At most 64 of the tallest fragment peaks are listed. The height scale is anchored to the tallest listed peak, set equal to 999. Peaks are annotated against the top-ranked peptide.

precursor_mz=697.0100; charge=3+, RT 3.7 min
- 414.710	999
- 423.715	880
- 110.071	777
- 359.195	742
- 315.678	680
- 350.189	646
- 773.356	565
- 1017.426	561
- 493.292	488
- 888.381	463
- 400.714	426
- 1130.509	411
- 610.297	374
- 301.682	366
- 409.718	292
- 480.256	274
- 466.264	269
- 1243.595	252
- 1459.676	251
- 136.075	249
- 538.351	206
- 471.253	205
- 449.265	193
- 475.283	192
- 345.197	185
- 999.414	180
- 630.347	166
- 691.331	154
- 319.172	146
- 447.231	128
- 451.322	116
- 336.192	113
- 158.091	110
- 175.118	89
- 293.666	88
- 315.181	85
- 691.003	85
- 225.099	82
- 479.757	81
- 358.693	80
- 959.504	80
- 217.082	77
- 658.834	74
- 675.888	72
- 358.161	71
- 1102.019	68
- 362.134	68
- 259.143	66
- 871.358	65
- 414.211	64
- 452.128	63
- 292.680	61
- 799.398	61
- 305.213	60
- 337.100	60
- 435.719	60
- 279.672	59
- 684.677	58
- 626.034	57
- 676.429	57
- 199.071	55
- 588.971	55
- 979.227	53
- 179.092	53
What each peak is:
  175.12 y1
  319.17 y3
  447.23 y4
  610.30 y5
  773.36 y6
  888.38 y7
  1017.43 y8
  1130.51 y9
  1243.60 y10
  1459.68 y12
  493.29 b2
  630.35 b3
  315.68 b3(2+)
  359.20 b4(2+)
  423.72 b5(2+)
  959.50 b6
  480.26 b6(2+)
  658.83 b9(2+)
  158.09 y1-NH3
  871.36 y7-NH3
  999.41 y8-H2O
  475.28 b2-H2O
  350.19 b4-H2O(2+)
  414.71 b5-H2O(2+)
  471.25 b6-H2O(2+)
  691.00 p-H2O(3+)
  691.33 p-NH3(3+)
  199.07 int(SE-H2O)
  217.08 int(SE)
  225.10 int(HS)
  358.16 int(LED)
  110.07 imm H
  136.08 imm Y
  305.21 cleaved tag
Ranking:
* [+304.2071]-STHSELLEDYYQSGR [99%]
PTMs: a TMTpro tag on the N-terminus | Elemental formula: C84[13C]7H138N22[15N]2O32 | Theoretical neutral mass: 2088.0085 Da | Precursor mass error: -0.1 ppm | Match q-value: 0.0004 | Protein's organism: Homo sapiens | Neutral mass: 2088.008 Da | Order not fixed by the main ion series: S1-T2, S13-G14

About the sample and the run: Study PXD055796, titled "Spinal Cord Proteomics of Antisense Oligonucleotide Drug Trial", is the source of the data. Material from Homo sapiens was analysed. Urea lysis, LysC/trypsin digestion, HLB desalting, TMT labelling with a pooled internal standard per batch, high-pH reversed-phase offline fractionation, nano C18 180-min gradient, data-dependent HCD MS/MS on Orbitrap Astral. Sample conditions: run type: fraction series; material: spinal cord tissue; extract: high-pH reversed-phase peptide fraction; fraction: 49. Enzymatic digestion was performed using trypsin. The peptide ions were fragmented by HCD; the mass spectrometer was Orbitrap Astral.